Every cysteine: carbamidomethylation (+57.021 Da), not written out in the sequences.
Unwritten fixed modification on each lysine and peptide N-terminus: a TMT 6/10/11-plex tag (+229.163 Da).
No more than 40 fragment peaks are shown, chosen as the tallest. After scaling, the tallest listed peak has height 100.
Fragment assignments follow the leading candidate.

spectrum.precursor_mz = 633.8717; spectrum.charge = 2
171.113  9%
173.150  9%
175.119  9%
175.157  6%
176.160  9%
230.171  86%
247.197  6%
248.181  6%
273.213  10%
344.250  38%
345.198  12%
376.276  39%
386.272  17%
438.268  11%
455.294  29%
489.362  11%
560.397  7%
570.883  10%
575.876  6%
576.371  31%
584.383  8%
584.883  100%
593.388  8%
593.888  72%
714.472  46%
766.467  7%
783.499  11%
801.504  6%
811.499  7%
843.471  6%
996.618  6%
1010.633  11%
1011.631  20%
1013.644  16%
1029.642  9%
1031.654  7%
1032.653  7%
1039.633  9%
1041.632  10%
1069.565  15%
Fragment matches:
376.276,y1
489.362,y2
560.397,y3
714.472,y5
386.272,b1
783.499,y6-H3PO4
455.294,b2-H3PO4
584.883,p-H3PO4 2+
230.171,whole tag
Call: RS[+79.9663]PGAIK 99%
Modifications: phosphorylation on S2
Precursor error: +2.0 ppm
Share of listed intensity explained: 47%
Bond coverage: 5 of 6
Protein match: SH3-containing GRB2-like protein 3-interacting protein 1 (Sgip1, Q8VD37)
Position in protein: 159-165
Species: Mus musculus
Order not fixed by the main ion series: P3-G4

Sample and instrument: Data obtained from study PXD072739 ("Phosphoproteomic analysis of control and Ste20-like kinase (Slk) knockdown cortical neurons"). Sample origin: Mus musculus. The sample: material: cultured cortical neurons; time: 14-15 days in vitro; medium: Basal Medium Eagle with B-27, FBS, glucose, L-glutamine; extract: phosphopeptide enrichment; mixed conditions: control vector (channels 126-128C) and Slk knockdown shRNA (channels 129N-131). The proteins had been digested by trypsin. Measured on Q Exactive (HCD).